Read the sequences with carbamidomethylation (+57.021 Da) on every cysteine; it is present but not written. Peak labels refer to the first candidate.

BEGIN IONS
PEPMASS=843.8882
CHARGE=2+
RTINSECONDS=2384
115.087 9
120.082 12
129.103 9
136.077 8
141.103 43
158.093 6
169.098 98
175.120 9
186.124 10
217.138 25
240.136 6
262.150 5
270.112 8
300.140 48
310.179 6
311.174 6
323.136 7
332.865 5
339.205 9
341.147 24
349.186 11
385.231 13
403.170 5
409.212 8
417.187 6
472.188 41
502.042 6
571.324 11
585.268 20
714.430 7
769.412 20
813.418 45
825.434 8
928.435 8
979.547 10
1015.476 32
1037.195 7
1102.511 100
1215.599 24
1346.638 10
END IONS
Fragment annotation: 175.120 -> y1, 262.150 -> y2, 349.186 -> y3, 813.418 -> y7, 928.435 -> y8, 1015.476 -> y9, 1102.511 -> y10, 1215.599 -> y11, 1346.638 -> y12, 270.112 -> b3, 341.147 -> b4, 472.188 -> b5, 585.268 -> b6, 158.093 -> y1-17, 323.136 -> b4-18, 141.103 -> int PA-28, 169.098 -> int PA, 300.140 -> int PAM, 136.077 -> immonium Y
Candidate peptides:
* GDPAMISSDTSYLSSR [99%]
Molecular formula: C69H111N19O28S; Mass error: +3.1 ppm; Intensity explained: 73%; Bond coverage: 10 of 15; From protein: 1-aminocyclopropane-1-carboxylate synthase-like protein 1 (ACCS, Q96QU6); Position in protein: 51-66; Order taken from the database: G1-P3, T10-L13

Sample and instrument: Sample origin: Homo sapiens. The spectra were recorded with HCD fragmentation.